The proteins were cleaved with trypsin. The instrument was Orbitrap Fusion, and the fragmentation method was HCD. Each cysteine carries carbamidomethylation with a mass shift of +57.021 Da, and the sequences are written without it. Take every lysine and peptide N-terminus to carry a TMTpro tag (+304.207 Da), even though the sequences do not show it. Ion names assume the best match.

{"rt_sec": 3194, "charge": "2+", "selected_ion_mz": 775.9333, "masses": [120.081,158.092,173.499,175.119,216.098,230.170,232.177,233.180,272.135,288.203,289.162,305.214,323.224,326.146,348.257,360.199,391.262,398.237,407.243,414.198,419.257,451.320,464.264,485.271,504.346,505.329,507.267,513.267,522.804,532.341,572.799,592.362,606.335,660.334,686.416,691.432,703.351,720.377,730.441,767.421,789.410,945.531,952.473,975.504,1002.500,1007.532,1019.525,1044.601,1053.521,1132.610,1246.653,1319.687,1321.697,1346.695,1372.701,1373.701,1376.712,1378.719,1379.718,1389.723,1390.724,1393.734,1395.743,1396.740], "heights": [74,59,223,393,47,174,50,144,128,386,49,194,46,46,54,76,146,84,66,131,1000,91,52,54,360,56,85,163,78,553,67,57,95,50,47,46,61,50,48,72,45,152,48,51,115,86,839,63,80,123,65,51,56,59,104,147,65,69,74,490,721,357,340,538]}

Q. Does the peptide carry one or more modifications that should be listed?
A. Nope.

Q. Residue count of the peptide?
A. Residues: 13.

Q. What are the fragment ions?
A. {"y1 +R": 175.119, "y3 +GQ": 360.199, "y4 +F": 507.267, "y5 +V": 606.335, "y10": 1019.525, "b3 +VAG": 532.341, "b5 +TP": 730.441, "b8 +SGA": 945.531, "b9 +V": 1044.601, "y1-17": 158.092, "y10-17": 1002.500, "a3": 504.346, "prec-17(2+)": 767.421, "SGA internal": 216.098, "Imm-F": 120.081, "whole tag": 305.214}

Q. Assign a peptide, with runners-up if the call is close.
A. {"VAGTPSGAVFGQR": "fairly high, 85%", "VAGPTSGAVFGQR": "very low, 15%"}
Two adjacent residues could be the other way round.

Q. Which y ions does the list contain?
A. y1, y3, y4, y5 and y10.

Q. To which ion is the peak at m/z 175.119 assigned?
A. You are looking at y1 at m/z 175.119, which corresponds to the last residue (R), charge 1+.